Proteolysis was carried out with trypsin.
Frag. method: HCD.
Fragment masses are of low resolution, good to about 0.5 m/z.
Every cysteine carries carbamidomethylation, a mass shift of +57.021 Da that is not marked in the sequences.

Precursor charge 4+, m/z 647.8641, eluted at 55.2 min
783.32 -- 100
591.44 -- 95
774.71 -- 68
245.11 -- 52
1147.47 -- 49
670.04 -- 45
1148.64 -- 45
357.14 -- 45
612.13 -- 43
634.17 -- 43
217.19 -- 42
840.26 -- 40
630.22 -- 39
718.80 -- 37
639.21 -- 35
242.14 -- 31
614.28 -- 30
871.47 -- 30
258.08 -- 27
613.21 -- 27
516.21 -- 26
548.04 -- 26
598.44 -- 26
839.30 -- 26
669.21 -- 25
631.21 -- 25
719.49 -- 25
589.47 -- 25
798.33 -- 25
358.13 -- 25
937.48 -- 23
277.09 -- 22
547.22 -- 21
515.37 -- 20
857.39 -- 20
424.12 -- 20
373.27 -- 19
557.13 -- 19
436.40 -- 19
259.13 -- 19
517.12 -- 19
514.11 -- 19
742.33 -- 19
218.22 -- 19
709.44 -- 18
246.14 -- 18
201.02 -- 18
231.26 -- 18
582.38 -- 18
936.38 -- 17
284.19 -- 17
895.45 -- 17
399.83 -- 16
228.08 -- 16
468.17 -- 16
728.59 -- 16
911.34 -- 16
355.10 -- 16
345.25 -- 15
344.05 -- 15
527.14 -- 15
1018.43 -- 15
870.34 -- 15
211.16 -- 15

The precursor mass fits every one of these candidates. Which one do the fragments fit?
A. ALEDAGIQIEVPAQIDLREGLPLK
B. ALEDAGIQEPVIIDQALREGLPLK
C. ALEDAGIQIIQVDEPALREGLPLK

(C)
Matched b and y ions stand at 10 for A, 7 for B and 13 for C.

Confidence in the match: 99%
What each peak is:
y3: 357.14
y11++: 612.13
y13++: 718.80
y14++: 783.32
b6: 557.13
b8: 798.33
b9: 911.34
y2-H2O: 242.14